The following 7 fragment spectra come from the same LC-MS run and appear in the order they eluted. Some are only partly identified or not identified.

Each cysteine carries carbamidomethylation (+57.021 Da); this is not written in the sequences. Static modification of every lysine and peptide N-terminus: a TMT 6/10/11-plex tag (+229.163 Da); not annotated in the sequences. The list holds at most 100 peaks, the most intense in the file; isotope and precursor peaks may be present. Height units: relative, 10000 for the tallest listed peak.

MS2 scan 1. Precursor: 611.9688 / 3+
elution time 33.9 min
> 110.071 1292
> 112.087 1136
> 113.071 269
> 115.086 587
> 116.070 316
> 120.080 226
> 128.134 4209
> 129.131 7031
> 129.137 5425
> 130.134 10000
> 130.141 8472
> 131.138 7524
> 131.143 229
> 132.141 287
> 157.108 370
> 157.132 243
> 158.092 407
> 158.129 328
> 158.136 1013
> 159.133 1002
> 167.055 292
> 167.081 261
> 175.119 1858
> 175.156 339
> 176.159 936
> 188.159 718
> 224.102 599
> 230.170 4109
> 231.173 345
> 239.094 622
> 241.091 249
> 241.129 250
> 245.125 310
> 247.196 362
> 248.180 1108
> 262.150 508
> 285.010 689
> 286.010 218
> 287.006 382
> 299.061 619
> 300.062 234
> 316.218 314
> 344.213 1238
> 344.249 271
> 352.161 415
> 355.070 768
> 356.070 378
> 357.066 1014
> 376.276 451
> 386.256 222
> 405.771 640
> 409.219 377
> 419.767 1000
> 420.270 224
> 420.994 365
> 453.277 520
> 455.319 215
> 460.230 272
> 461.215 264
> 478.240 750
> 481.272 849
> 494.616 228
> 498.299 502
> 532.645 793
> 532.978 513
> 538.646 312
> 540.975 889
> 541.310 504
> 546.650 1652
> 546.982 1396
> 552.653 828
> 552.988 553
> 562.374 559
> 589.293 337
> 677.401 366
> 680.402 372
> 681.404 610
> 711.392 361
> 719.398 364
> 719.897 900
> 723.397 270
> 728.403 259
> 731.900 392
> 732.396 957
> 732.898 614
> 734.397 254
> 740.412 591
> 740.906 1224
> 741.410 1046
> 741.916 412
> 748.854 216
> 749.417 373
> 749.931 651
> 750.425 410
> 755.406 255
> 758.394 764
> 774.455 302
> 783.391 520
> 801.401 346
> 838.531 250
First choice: NHKPS[Phospho]RS[Phospho]FSR (0.85) or NHKPS[Phospho]RSFS[Phospho]R (0.10)
Same sequence; the site is what is uncertain.
Assignments for the leading candidate:
175.119 → y1
262.150 → y2
409.219 → y3
344.213 → b1
481.272 → b2
838.531 → b3
419.767 → b3^2
157.108 → y1-18
158.092 → y1-17
245.125 → y2-17
478.240 → y4-98
316.218 → a1
453.277 → a2
110.071 → Imm-H
112.087 → Imm-R-17
120.080 → Imm-F
230.170 → cleaved tag
128.134 → tag reporter
129.131 → tag reporter
129.137 → tag reporter
130.134 → tag reporter
130.141 → tag reporter
131.138 → tag reporter
131.143 → tag reporter
132.141 → tag reporter+i
231.173 → cleaved tag+i
420.270 → b3^2+i

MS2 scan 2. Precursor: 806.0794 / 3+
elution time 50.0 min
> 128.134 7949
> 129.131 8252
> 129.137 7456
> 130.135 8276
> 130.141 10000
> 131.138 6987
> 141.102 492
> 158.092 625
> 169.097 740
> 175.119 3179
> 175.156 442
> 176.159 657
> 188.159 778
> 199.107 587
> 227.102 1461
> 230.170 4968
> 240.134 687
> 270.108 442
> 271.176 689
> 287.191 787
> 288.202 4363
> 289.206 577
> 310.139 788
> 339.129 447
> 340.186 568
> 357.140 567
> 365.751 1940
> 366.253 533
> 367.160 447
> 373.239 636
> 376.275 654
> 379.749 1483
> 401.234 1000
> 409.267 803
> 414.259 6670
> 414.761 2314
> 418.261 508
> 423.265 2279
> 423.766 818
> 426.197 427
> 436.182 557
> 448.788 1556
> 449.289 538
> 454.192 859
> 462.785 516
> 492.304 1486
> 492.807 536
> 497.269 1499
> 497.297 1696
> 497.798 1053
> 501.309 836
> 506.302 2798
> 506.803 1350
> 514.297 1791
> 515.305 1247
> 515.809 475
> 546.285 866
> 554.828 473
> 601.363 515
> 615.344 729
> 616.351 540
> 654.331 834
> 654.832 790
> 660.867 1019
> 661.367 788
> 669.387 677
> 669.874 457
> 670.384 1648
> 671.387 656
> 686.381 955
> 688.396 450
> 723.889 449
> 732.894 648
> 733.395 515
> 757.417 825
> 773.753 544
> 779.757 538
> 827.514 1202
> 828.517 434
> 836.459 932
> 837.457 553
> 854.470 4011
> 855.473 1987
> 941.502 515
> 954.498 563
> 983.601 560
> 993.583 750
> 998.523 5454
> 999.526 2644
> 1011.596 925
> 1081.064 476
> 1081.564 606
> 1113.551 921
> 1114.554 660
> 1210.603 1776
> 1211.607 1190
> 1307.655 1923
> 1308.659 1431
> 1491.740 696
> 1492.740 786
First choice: GNKS[Phospho]PSPPDGSPAATPEIR (0.85) or GNKSPS[Phospho]PPDGSPAATPEIR (0.10)
Same sequence; the site is what is uncertain.
Assignments for the leading candidate:
175.119 → y1
288.202 → y2
514.297 → y4
615.344 → y5
686.381 → y6
757.417 → y7
854.470 → y8
941.502 → y9
998.523 → y10
1113.551 → y11
1210.603 → y12
1307.655 → y13
654.331 → y13^2
1491.740 → y15
287.191 → b1
401.234 → b2
379.749 → b3^2
158.092 → y1-17
271.176 → y2-17
497.269 → y4-17
836.459 → y8-18
827.514 → b4-98
414.259 → b4-98^2
462.785 → b5-98^2
1011.596 → b6-98
506.302 → b6-98^2
546.285 → b6-18^2
554.828 → b7-98^2
660.867 → b9-98^2
732.894 → b11-98^2
373.239 → a2
141.102 → int. PA-28
169.097 → int. PA
199.107 → int. TP
227.102 → int. PE
240.134 → int. PAA
270.108 → int. PDG
310.139 → int. PPD
340.186 → int. PEI
357.140 → int. PDGS
367.160 → int. PPDG
454.192 → int. PPDGS
230.170 → cleaved tag
128.134 → tag reporter
129.131 → tag reporter
129.137 → tag reporter
130.135 → tag reporter
130.141 → tag reporter
131.138 → tag reporter
289.206 → y2+i
414.761 → b4-98^2+i
506.803 → b6-98^2+i
515.305 → y4+i
616.351 → y5+i
654.832 → y13^2+i
661.367 → b9-98^2+i
733.395 → b11-98^2+i
828.517 → b4-98+i
837.457 → y8-18+i
855.473 → y8+i
999.526 → y10+i
1114.554 → y11+i
1211.607 → y12+i
1308.659 → y13+i
1492.740 → y15+i

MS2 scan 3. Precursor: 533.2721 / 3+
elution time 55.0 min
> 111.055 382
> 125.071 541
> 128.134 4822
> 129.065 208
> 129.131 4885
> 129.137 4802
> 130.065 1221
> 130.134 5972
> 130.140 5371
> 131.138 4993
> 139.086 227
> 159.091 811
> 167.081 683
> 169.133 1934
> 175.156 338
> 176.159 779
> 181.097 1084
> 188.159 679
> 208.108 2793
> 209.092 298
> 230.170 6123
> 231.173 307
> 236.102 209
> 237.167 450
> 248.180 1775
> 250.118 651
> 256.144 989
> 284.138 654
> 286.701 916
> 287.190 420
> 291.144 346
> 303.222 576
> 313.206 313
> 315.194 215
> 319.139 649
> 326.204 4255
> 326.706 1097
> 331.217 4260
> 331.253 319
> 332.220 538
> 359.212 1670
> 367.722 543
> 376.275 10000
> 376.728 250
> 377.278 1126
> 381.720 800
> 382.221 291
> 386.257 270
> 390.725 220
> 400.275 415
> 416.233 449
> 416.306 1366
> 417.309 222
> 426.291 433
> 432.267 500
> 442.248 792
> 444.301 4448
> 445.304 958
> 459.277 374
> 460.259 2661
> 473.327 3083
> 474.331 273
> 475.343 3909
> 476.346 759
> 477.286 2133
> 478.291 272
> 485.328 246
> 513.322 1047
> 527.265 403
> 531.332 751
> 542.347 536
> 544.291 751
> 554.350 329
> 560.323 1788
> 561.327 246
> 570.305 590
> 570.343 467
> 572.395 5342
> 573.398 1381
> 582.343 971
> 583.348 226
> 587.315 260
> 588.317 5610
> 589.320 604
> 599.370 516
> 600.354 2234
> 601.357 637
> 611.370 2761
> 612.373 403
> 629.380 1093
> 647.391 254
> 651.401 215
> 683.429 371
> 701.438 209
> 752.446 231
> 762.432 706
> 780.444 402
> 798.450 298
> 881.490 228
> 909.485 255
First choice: ETQPWSS[Phospho]PK (0.80) or ETQPWS[Phospho]SPK (0.20)
Same sequence; the site is what is uncertain.
Assignments for the leading candidate:
376.275 → y1
473.327 → y2
237.167 → y2^2
359.212 → b1
460.259 → b2
588.317 → b3
542.347 → y3-98
629.380 → y4-98
315.194 → y4-98^2
442.248 → b2-18
570.305 → b3-18
331.217 → a1
432.267 → a2
560.323 → a3
527.265 → parent-18^3
159.091 → Imm-W
230.170 → cleaved tag
128.134 → tag reporter
129.131 → tag reporter
129.137 → tag reporter
130.134 → tag reporter
130.140 → tag reporter
131.138 → tag reporter
231.173 → cleaved tag+i
332.220 → a1+i
377.278 → y1+i
474.331 → y2+i
561.327 → a3+i
589.320 → b3+i

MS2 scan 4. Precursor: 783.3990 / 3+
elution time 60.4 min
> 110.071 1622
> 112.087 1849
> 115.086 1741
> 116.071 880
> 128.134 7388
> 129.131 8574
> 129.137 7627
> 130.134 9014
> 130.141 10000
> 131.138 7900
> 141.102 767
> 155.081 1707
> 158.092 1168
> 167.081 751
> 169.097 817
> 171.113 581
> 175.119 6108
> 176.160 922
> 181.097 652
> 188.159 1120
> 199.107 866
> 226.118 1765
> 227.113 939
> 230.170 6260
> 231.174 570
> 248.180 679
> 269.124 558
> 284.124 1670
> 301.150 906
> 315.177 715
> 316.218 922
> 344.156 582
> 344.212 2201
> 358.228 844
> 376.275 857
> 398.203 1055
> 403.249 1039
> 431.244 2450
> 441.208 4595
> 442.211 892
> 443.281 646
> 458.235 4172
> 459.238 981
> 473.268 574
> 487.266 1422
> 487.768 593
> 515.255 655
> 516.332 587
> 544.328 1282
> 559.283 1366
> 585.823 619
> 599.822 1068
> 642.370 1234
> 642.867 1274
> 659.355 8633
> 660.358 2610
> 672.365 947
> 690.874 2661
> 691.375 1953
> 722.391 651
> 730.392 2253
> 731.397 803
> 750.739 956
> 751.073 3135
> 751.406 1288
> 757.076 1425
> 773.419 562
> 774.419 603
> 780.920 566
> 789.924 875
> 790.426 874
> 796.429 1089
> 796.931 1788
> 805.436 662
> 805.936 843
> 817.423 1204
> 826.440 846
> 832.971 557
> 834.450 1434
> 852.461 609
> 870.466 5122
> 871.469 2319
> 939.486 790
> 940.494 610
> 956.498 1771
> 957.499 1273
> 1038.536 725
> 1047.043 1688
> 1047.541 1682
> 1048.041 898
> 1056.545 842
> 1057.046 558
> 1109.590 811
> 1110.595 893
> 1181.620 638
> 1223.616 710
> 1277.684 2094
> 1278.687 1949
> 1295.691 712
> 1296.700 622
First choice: NSLDASRPAGLS[Phospho]PTLTPGER (0.99)
Assignments:
175.119 → y1
181.097 → y3^2
458.235 → y4
559.283 → y5
672.365 → y6
773.419 → y7
870.466 → y8
344.212 → b1
431.244 → b2
544.328 → b3
659.355 → b4
730.392 → b5
817.423 → b6
487.266 → b7^2
599.822 → b10^2
158.092 → y1-17
344.156 → y3-17
441.208 → y4-17
852.461 → y8-18
939.486 → y9-98
1109.590 → y11-98
1277.684 → y13-98
796.429 → y16-98^2
956.498 → b7-17
1181.620 → b10-17
690.874 → b12-98^2
789.924 → b14-98^2
316.218 → a1
403.249 → a2
516.332 → a3
750.739 → parent-98^3
141.102 → int. PA-28
155.081 → int. PG
169.097 → int. PA
171.113 → int. GL
199.107 → int. PT
226.118 → int. PAG
284.124 → int. PGE
315.177 → int. ASR
112.087 → Imm-R-17
230.170 → cleaved tag
128.134 → tag reporter
129.131 → tag reporter
129.137 → tag reporter
130.134 → tag reporter
130.141 → tag reporter
131.138 → tag reporter
231.174 → cleaved tag+i
442.211 → y4-17+i
459.238 → y4+i
487.768 → b7^2+i
660.358 → b4+i
691.375 → b12-98^2+i
731.397 → b5+i
790.426 → b14-98^2+i
796.931 → y16-98^2+i
871.469 → y8+i
940.494 → y9-98+i
957.499 → b7-17+i
1110.595 → y11-98+i
1278.687 → y13-98+i

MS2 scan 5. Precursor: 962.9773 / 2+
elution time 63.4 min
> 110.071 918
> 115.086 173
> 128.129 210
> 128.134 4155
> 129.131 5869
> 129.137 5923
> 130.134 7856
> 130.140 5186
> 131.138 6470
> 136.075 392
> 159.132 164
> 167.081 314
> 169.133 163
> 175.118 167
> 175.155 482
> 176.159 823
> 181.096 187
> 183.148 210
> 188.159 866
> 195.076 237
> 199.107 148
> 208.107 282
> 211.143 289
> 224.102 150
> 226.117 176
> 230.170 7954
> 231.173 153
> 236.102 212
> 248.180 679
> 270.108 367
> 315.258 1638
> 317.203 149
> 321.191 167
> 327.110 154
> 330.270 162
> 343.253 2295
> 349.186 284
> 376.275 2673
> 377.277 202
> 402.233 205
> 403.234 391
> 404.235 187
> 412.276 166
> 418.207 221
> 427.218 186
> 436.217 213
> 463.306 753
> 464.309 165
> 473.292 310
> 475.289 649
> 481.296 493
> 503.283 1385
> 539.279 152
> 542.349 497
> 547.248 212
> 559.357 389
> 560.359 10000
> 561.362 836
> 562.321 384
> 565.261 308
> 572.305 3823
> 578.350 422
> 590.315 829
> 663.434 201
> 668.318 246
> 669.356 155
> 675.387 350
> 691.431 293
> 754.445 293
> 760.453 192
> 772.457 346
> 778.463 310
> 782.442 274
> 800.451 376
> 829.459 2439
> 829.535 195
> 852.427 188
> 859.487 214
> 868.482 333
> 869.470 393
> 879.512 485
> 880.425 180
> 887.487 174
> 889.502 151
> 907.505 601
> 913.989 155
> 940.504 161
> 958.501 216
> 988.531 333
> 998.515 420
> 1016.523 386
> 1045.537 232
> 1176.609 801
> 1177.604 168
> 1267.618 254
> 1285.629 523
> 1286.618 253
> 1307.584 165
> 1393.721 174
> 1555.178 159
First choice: LCS[Phospho]PLSEPGDPSK (0.80) or LCSPLS[Phospho]EPGDPSK (0.15)
Same sequence; the site is what is uncertain.
Assignments for the leading candidate:
376.275 → y1
463.306 → y2
560.359 → y3
675.387 → y4
829.459 → y6
958.501 → y7
1045.537 → y8
343.253 → b1
503.283 → b2
880.425 → b5
542.349 → y3-18
572.305 → b3-98
669.356 → b4-98
782.442 → b5-98
869.470 → b6-98
998.515 → b7-98
1267.618 → b10-98
315.258 → a1
475.289 → a2
852.427 → a5
913.989 → parent-98^2
183.148 → int. PL-28
211.143 → int. PL
270.108 → int. PGD
427.218 → int. PLSE
230.170 → cleaved tag
128.129 → tag reporter
128.134 → tag reporter
129.131 → tag reporter
129.137 → tag reporter
130.134 → tag reporter
130.140 → tag reporter
131.138 → tag reporter
231.173 → cleaved tag+i
377.277 → y1+i
464.309 → y2+i
561.362 → y3+i

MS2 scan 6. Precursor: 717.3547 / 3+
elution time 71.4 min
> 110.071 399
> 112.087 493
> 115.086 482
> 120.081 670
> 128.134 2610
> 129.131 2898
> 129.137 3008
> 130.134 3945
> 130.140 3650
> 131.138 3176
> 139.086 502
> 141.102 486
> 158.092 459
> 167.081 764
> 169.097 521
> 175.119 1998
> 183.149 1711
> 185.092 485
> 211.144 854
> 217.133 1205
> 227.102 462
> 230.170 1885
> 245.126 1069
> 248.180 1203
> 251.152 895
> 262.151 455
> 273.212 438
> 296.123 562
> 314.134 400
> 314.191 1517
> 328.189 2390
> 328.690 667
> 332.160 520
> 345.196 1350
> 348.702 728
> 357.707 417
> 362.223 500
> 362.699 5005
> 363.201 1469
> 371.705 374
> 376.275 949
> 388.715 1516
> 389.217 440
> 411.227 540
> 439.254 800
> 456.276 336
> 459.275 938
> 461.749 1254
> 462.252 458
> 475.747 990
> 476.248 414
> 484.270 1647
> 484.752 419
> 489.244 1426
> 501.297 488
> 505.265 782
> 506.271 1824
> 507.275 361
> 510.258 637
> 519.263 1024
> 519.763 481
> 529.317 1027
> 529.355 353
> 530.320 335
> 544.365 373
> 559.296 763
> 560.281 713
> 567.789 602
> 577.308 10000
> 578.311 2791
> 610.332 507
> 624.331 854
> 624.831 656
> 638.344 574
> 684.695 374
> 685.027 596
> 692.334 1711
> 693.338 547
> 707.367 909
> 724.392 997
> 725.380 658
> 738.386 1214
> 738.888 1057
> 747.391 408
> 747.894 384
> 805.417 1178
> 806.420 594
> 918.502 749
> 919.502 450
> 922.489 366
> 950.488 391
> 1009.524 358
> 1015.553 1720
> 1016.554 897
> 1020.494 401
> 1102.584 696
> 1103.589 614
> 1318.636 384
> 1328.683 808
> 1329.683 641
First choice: DRPGS[Phospho]PESPLLDAPFSR (0.99)
Assignments:
175.119 → y1
262.151 → y2
506.271 → y4
577.308 → y5
692.334 → y6
805.417 → y7
918.502 → y8
1015.553 → y9
1102.584 → y10
1328.683 → y12
345.196 → b1
501.297 → b2
251.152 → b2^2
328.189 → b4^2
158.092 → y1-17
245.126 → y2-17
489.244 → y4-17
559.296 → y5-18
560.281 → y5-17
484.270 → b2-17
638.344 → b4-17
724.392 → b5-98
362.699 → b5-98^2
411.227 → b6-98^2
950.488 → b7-98
475.747 → b7-98^2
519.263 → b8-98^2
567.789 → b9-98^2
624.331 → b10-98^2
738.386 → b12-98^2
684.695 → parent-98^3
141.102 → int. AP-28
167.081 → int. SP-18
169.097 → int. AP
183.149 → int. PL-28
185.092 → int. SP
211.144 → int. PL
227.102 → int. PE
296.123 → int. PES-18
314.134 → int. PES
332.160 → int. PFS
439.254 → int. PLLD
112.087 → Imm-R-17
120.081 → Imm-F
230.170 → cleaved tag
128.134 → tag reporter
129.131 → tag reporter
129.137 → tag reporter
130.134 → tag reporter
130.140 → tag reporter
131.138 → tag reporter
328.690 → b4^2+i
363.201 → b5-98^2+i
476.248 → b7-98^2+i
507.275 → y4+i
519.763 → b8-98^2+i
578.311 → y5+i
624.831 → b10-98^2+i
685.027 → parent-98^3+i
693.338 → y6+i
738.888 → b12-98^2+i
806.420 → y7+i
919.502 → y8+i
1016.554 → y9+i
1103.589 → y10+i
1329.683 → y12+i

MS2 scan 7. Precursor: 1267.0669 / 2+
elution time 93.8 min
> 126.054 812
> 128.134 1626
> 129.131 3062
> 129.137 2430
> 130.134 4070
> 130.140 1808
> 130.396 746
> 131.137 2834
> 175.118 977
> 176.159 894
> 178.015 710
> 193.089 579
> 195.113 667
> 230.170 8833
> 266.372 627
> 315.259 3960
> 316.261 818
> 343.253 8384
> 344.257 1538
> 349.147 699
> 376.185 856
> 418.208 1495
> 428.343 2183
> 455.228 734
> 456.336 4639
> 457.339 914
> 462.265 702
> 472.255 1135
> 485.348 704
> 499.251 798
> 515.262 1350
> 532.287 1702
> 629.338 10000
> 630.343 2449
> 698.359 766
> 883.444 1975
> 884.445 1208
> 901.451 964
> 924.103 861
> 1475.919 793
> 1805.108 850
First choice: LLPS[Phospho]VWSESEDGAGS[Phospho]PPPYR (0.50) or LLPSVWS[Phospho]ESEDGAGS[Phospho]PPPYR (0.20) or LLPSVWSES[Phospho]EDGAGS[Phospho]PPPYR (0.15)
Same sequence; the site is what is uncertain.
Assignments for the leading candidate:
175.118 → y1
532.287 → y4
629.338 → y5
343.253 → b1
456.336 → b2
418.208 → y3-17
515.262 → y4-17
698.359 → y6-98
883.444 → y9-98
315.259 → a1
428.343 → a2
195.113 → int. PP
455.228 → int. PPPY
230.170 → cleaved tag
128.134 → tag reporter
129.131 → tag reporter
129.137 → tag reporter
130.134 → tag reporter
130.140 → tag reporter
131.137 → tag reporter
316.261 → a1+i
344.257 → b1+i
457.339 → b2+i
630.343 → y5+i
884.445 → y9-98+i

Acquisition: Organism(s): Homo sapiens. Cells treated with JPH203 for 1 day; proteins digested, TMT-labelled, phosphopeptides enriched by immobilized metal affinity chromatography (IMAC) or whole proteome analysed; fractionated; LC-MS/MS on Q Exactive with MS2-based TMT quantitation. Sample details: strain: KKU-100; material: biliary tract cancer cells; extract: IMAC phosphopeptide enrichment. The protease used was trypsin. Instrument for these spectra: Q Exactive.